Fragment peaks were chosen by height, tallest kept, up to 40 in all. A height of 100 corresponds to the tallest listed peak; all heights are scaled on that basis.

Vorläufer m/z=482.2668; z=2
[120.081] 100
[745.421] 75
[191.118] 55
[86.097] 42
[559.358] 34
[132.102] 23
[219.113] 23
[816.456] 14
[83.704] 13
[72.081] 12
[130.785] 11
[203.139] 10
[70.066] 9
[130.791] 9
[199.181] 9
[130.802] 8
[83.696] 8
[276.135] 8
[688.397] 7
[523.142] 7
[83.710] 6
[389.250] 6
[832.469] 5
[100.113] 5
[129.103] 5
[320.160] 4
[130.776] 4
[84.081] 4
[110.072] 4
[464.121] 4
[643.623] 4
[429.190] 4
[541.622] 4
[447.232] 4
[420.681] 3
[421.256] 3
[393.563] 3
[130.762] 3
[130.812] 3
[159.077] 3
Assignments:
m/z 86.097: imm. L/I
m/z 120.081: imm. F
m/z 132.102: y1
m/z 191.118: a2
m/z 219.113: b2
m/z 276.135: b3
m/z 389.250: y3
m/z 559.358: y5
m/z 688.397: y6
m/z 745.421: y7
m/z 816.456: y8
Proposed peptide: FAGEGLRTL
Confidence: very strong, 99%
Mods: none
Elemental formula: C43H70N12O13
Monoisotopic mass: 962.5185 Da
Precursor error: +0.5 ppm
Matched intensity: 69%
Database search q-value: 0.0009
Protein: Probable phospholipid-transporting ATPase IM (ATP8B4, Q8TF62)
Residues: 588-596
Observed mass: 962.519 Da

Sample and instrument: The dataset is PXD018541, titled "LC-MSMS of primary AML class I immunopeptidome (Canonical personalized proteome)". This sample is of Homo sapiens origin. Sample details: material: leukemic blasts; clinical group: acute myeloid leukemia; extract: MHC class I peptides. No protease was used to prepare these peptides. Spectra from Q Exactive HF.